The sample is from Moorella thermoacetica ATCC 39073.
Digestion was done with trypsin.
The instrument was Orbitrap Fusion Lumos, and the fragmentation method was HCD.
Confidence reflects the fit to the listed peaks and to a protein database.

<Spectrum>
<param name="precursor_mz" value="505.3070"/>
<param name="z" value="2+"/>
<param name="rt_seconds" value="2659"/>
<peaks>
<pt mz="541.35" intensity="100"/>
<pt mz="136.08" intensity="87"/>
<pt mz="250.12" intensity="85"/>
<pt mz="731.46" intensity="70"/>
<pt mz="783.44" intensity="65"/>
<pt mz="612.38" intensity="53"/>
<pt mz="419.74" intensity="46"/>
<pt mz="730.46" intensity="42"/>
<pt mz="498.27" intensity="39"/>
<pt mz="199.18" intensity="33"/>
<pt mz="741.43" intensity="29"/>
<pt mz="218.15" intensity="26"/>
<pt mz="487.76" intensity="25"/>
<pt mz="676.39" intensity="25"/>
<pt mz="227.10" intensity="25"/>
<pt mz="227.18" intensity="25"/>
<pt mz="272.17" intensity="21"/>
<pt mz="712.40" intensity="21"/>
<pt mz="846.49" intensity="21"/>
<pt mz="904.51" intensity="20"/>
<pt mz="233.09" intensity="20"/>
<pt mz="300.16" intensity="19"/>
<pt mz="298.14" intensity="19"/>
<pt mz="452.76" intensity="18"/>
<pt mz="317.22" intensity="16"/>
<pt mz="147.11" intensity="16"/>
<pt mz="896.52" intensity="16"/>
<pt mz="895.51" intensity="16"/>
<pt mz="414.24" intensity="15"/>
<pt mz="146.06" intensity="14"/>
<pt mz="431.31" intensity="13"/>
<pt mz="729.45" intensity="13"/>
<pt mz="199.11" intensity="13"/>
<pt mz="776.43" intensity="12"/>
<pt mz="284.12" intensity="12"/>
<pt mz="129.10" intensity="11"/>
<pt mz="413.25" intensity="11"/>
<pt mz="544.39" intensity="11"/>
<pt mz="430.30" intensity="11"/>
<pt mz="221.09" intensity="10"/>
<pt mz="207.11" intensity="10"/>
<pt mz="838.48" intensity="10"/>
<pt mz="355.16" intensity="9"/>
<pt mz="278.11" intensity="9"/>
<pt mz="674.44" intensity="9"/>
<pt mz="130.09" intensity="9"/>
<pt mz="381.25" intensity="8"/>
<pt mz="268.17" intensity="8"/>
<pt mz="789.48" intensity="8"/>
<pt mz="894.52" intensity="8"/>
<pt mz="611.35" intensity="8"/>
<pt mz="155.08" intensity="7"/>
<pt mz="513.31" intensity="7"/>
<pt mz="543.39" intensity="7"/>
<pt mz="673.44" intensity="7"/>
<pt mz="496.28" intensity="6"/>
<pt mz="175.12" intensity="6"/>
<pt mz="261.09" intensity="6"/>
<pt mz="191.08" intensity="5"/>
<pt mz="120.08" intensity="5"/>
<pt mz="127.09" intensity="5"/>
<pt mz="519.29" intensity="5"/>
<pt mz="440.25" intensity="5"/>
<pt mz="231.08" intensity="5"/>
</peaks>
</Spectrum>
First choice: ILATIPEPR (0.99)
Mods: none; Elemental formula: C46H80N12O13; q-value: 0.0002; Precursor neutral mass: 1008.599 Da
Ion assignments:
- 175.12: y1
- 199.18: a2
- 227.18: b2
- 272.17: y2
- 381.25: b4-H2O
- 440.25: y8-NH3++
- 498.27: y4
- 611.35: y5
- 712.40: y6
- 783.44: y7
- 896.52: y8
Likely also present: NYGEILVAK (2+, m/z 503.78): y1 147.11, y2 218.15, b2 278.11, y3 317.22, y4 430.30, y5 543.39, y7 729.45